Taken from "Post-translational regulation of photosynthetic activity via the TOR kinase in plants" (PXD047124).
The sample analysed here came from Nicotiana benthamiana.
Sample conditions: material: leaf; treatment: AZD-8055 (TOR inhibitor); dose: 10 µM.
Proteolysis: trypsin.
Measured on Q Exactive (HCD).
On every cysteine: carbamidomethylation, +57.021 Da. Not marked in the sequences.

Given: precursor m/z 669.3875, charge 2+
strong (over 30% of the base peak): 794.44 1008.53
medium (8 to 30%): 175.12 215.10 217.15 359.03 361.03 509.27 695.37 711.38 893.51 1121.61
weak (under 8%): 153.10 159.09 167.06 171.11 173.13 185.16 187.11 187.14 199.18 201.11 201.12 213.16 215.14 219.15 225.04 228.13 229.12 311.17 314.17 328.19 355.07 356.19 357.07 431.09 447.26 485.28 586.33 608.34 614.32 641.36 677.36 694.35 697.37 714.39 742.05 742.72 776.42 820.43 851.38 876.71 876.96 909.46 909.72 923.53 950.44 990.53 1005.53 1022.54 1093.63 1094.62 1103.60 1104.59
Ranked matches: {"VPTPNVSVVDLVV": "98%"}
PTMs: none | Matched intensity: 57% | Bonds covered: 7 of 12 | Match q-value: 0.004 | Measured neutral mass: 1336.760 Da | Order not fixed by the main ion series: V1-N5
Peak labels: internal-LV-CO 185.16, internal-VS 187.11, internal-DL-CO 201.12, internal-LV 213.16, internal-VD 215.10, y2+ 217.15, internal-DL 229.12, internal-PNV 311.17, internal-VVD 314.17, internal-VDL 328.19, b5+ 509.27, b6+ 608.34, b7-H2O+ 677.36, b7+ 695.37, b8-H2O+ 776.42, b8+ 794.44, b9+ 893.51, b10-H2O+ 990.53, b10+ 1008.53, b11-H2O+ 1103.60, b11-NH3+ 1104.59, b11+ 1121.61